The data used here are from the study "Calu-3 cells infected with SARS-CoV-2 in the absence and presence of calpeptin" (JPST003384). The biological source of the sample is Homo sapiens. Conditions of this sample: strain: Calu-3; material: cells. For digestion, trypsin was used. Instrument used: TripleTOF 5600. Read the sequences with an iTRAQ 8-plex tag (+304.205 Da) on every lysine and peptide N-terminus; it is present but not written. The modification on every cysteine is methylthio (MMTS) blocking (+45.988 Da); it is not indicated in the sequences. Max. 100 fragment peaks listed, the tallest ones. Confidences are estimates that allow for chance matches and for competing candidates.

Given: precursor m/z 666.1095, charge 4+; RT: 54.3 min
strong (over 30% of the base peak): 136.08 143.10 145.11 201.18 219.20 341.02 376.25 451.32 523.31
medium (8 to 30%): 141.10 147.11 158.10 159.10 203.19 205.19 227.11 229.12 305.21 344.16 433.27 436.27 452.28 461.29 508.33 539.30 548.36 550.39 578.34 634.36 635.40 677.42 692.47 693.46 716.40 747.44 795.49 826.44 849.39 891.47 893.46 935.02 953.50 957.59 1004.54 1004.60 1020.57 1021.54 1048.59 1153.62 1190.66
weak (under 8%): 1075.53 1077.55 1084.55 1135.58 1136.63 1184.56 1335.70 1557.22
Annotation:
451.32: y1
550.39: y2
1135.58: y18 2+
578.34: b3
677.42: b4
1020.57: b7
1077.55: b8
1190.66: b9
Ranking:
* SSVVLDDGLVQDEFSESVK (prob. 0.90)
Modified residues: only the fixed ones
Elemental formula: C102[13C]14H189N27[15N]2O41
Intensity explained: 18%
Bond coverage: 8 of 18
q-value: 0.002
Source protein: Leucyl-cystinyl aminopeptidase (LNPEP, Q9UIQ6)
Residues the ladder does not order: S2-V3, L5-D7, V10-S17